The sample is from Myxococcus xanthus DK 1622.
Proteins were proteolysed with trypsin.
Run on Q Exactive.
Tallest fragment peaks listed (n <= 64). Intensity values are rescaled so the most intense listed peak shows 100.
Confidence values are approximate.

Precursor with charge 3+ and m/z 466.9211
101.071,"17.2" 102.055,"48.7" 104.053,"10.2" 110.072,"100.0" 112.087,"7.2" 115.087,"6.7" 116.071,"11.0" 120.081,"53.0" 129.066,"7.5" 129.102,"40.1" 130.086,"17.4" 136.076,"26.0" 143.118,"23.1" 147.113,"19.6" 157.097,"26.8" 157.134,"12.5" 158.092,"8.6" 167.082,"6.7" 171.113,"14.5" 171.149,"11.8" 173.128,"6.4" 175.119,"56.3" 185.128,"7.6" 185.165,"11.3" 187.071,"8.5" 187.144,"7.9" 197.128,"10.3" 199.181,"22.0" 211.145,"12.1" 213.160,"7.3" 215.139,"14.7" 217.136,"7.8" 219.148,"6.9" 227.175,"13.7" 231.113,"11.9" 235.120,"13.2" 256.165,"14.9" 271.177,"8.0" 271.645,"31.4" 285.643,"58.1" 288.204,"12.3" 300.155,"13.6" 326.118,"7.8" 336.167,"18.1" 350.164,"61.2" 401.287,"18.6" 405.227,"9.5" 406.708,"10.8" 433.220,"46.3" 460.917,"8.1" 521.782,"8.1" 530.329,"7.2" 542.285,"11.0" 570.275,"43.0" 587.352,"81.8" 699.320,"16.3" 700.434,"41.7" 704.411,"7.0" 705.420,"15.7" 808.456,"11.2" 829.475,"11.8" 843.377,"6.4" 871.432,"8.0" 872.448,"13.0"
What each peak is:
y1 +R	175.119
y2 +L	288.204
y3 +L	401.287
y4 +E	530.329
y5 +G	587.352
y6 +L	700.434
y7 +E	829.475
b3 +RFE	433.220
b4 +H	570.275
b4^2	285.643
b5 +E	699.320
b5^2	350.164
b6^2 +L	406.708
y1-NH3	158.092
y2-NH3	271.177
a3	405.227
a4	542.285
precursor-H2O^3	460.917
internal-LG-CO	143.118
internal-LG	171.113
internal-GE	187.071
internal-LL-CO	199.181
internal-LL	227.175
internal-ELG	300.155
Imm-E	102.055
Imm-H	110.072
Imm-R-NH3	112.087
Imm-F	120.081
Matches:
- RFEHELGELLR, probability 0.99
PTMs: none
Chemical formula: C62H99N19O18
Calculated mass: 1397.7415 Da
Precursor error: -0.1 ppm
Backbone bonds with an ion: 8 of 10
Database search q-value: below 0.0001
From protein: DNA topoisomerase (ATP-hydrolyzing) (MXAN_2485, Q1D9G9)
Location: 419-429
Order not fixed by the main ion series: R1-E3